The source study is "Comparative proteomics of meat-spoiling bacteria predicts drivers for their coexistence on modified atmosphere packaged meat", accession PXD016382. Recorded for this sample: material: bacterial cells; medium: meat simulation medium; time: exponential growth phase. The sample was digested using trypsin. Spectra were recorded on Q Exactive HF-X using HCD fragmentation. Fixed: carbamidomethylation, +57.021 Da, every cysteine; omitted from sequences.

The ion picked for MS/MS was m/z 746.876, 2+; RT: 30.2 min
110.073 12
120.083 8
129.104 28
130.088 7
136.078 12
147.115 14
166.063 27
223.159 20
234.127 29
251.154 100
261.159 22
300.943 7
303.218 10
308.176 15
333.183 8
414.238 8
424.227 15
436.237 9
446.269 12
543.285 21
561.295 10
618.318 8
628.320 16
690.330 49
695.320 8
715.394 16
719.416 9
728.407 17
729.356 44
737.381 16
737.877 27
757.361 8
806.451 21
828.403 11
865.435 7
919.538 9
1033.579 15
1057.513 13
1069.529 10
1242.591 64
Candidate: LHGQTQAEGFYNK (prob. 99%)
Calculated mass: 1491.7106 Da; Share of listed intensity explained: 61%; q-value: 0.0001; Residues whose order the peaks leave open: T5-Q6, G9-F10
Ion assignments: 110.073 is imm H; 120.083 is imm F; 129.104 is y1-18; 130.088 is y1-17; 136.078 is imm Y; 147.115 is y1; 223.159 is a2; 251.154 is b2; 261.159 is y2; 308.176 is b3; 424.227 is y3; 436.237 is b4; 628.320 is y5; 690.330 is y12(2+); 737.877 is prec-18(2+); 757.361 is y6; 828.403 is y7; 865.435 is b8; 1057.513 is y9; 1069.529 is b10; 1242.591 is y11
Likely interfering peptide: EGNSANLSTSIDRK, charge 2, m/z 746.39; its peaks: 303.218 is y2; 719.416 is y6; 806.451 is y7; 919.538 is y8; 1033.579 is y9